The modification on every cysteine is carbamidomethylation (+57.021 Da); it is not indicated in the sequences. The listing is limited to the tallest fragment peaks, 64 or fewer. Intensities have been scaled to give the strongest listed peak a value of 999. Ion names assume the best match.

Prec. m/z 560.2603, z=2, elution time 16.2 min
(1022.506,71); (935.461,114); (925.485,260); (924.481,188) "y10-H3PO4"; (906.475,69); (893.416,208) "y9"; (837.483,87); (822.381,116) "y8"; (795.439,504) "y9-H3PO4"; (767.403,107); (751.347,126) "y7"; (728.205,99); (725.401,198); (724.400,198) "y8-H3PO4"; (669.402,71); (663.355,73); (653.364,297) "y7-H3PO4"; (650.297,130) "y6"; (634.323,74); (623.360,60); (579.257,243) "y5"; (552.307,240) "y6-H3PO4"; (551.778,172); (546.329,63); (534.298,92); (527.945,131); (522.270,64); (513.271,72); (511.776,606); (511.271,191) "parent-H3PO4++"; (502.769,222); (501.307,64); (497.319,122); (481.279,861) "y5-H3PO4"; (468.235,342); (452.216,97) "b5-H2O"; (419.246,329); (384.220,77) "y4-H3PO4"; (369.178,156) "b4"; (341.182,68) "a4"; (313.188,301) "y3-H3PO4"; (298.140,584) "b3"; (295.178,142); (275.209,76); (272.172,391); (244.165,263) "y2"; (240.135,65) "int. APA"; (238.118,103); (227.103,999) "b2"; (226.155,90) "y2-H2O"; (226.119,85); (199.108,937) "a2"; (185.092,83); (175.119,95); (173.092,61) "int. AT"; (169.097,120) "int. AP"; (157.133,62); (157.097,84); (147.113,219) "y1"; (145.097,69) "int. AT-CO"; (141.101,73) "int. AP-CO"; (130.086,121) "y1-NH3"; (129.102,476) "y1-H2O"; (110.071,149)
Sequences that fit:
1. PEAATAPAS[Phospho]PK | secure, 99%
Molecular formula: C45H75N12O19P; Calculated monoisotopic mass: 1118.5009 Da; Backbone bonds with an ion: 7 of 10; Taxon: Mus musculus; Precursor neutral mass: 1118.506 Da; Termini: one end was not made by the enzyme; Residues the ladder does not order: P1-E2, P7-S9

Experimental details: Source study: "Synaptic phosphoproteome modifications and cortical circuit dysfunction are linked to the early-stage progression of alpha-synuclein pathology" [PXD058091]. Organism: Mus musculus. Experimental condition: strain: C57; material: sensorimotor cortex homogenate; treatment: monomeric alpha-synuclein (control); time: 3 months post-injection; extract: phosphopeptide enrichment (PolyMAC). Enzyme used for proteolysis: trypsin. How were the spectra acquired? On Orbitrap Fusion Lumos, using HCD.